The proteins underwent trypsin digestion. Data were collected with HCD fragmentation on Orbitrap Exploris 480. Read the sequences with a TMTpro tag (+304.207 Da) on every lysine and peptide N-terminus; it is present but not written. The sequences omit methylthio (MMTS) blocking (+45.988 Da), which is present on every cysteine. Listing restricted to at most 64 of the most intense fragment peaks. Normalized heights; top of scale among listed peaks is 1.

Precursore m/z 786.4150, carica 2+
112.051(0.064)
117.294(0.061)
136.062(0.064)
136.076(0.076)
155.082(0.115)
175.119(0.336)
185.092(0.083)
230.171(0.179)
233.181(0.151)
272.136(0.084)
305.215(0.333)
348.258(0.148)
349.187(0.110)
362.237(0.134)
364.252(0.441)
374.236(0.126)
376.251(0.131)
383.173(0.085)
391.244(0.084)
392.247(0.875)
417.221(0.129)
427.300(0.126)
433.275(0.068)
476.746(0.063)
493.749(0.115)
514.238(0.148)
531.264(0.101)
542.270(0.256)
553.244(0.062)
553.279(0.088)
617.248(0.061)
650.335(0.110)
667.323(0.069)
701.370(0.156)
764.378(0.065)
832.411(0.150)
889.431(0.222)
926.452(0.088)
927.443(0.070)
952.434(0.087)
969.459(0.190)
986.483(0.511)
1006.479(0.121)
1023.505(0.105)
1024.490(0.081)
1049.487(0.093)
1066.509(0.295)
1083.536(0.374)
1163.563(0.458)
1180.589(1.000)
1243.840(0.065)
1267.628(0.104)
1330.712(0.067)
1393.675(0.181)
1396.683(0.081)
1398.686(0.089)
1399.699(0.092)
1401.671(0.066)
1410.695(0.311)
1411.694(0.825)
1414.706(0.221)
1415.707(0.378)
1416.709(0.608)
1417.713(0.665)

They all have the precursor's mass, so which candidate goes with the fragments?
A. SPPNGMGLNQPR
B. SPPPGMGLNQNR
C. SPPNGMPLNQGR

The peptide is SPPPGMGLNQNR (B). Matched b and y ion counts: 7 for A, 12 for B and 7 for C.

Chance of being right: 0.99
Matched peaks: int. PG at 155.082; y1 at 175.119; y2-NH3 at 272.136; tag ion at 305.215; int. PPPG at 349.187; a1 at 364.252; int. PPGM at 383.173; b1 at 392.247; y3 at 417.221; y9^2 at 493.749; y4-NH3 at 514.238; y4 at 531.264; y10^2 at 542.270; int. PPGMGL at 553.279; y6 at 701.370; y7 at 832.411; y8 at 889.431; y9-NH3 at 969.459; y9 at 986.483; y10-NH3 at 1066.509; y10 at 1083.536; y11-NH3 at 1163.563; y11 at 1180.589